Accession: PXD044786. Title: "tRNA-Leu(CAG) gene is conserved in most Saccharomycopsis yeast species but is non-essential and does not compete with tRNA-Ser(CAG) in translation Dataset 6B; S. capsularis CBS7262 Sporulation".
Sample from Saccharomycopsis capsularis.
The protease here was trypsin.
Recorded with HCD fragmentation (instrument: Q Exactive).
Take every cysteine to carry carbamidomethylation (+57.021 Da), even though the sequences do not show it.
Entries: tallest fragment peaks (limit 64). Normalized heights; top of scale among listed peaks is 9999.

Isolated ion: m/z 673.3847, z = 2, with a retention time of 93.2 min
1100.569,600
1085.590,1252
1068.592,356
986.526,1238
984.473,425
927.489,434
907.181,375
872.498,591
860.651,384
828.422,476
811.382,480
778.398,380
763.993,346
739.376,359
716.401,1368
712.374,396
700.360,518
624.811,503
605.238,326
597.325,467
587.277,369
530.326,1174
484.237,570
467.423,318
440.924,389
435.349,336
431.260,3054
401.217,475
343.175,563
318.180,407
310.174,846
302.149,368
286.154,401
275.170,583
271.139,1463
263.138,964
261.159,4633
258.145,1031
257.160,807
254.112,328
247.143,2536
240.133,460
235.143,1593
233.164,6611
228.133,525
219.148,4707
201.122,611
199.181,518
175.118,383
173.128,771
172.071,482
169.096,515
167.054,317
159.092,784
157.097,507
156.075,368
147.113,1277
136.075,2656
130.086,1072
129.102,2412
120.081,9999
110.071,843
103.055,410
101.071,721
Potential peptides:
1) IFVNGVWVGVQK [99%]
Explained intensity: 70%; Bonds covered: 8 of 11; Observed mass: 1344.755 Da; Order not fixed by the main ion series: I1-F2, G5-V6, G9-V10
Assignments:
| m/z | ion |
|---|---|
| 101.07 | imm. Q |
| 120.08 | imm. F |
| 129.10 | y1-18 |
| 130.09 | y1-17 |
| 147.11 | y1 |
| 157.10 | GV internal |
| 159.09 | imm. W |
| 172.07 | NG internal |
| 219.15 | FV-28 internal |
| 228.13 | VQ internal |
| 233.16 | a2 |
| 247.14 | FV internal |
| 257.16 | y2-18 |
| 258.15 | y2-17 |
| 261.16 | b2 |
| 271.14 | VNG internal |
| 275.17 | y2 |
| 286.15 | VW internal |
| 343.18 | GVW internal |
| 431.26 | y4 |
| 530.33 | y5 |
| 716.40 | y6 |
| 872.50 | y8 |
| 986.53 | y9 |
| 1068.59 | y10-17 |
| 1085.59 | y10 |